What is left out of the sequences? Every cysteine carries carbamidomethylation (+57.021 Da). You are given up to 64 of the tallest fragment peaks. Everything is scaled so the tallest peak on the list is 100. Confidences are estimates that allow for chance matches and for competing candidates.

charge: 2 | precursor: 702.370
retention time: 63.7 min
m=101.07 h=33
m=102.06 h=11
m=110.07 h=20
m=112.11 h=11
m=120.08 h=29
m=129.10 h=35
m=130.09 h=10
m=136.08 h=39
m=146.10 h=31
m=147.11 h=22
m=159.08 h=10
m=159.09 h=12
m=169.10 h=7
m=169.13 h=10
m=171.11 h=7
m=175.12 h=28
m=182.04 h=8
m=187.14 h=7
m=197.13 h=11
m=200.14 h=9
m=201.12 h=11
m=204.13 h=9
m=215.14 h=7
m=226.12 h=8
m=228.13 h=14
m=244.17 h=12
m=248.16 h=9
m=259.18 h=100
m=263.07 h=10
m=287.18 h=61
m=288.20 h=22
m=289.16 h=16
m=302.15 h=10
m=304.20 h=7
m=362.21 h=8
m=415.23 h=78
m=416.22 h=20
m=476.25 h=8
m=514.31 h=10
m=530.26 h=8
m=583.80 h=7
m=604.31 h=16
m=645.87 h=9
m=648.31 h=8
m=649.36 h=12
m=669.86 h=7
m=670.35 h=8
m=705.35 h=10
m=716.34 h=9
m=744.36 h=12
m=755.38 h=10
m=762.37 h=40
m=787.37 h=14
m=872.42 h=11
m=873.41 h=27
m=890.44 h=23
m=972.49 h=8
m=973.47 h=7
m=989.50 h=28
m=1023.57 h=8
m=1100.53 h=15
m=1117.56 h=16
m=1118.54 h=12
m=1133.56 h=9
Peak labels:
| m/z | ion |
|---|---|
| 147.11 | y1 +K |
| 248.16 | y2 +T |
| 362.21 | y3 +N |
| 476.25 | y4 +N |
| 604.31 | y6 +GA |
| 705.35 | y7 +T |
| 762.37 | y8 +G |
| 890.44 | y9 +Q |
| 989.50 | y10 +V |
| 1117.56 | y11 +Q |
| 287.18 | b2 +[Delta:H(2)C(2)]-LF |
| 415.23 | b3 +Q |
| 514.31 | b4 +V |
| 129.10 | y1-H2O |
| 130.09 | y1-NH3 |
| 530.26 | y5-NH3 |
| 744.36 | y8-H2O |
| 872.42 | y9-H2O |
| 873.41 | y9-NH3 |
| 972.49 | y10-NH3 |
| 1100.53 | y11-NH3 |
| 112.11 | a1 |
| 259.18 | a2 |
| 159.08 | internal GT |
| 200.14 | internal QV-CO |
| 228.13 | internal QV |
| 101.07 | immonium Q |
| 120.08 | immonium F |
Best match: [Delta:H(2)C(2)]-LFQVQGTGANNTK 85% / something else 15%
Theoretical neutral mass: 1402.7205 Da; Explained intensity: 60%; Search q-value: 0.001; Neutral mass: 1402.725 Da

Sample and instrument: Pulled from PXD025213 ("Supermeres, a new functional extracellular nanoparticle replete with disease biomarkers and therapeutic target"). The sample material stems from Homo sapiens. Cleavage enzyme: trypsin. Recorded with HCD fragmentation (instrument: Q Exactive Plus).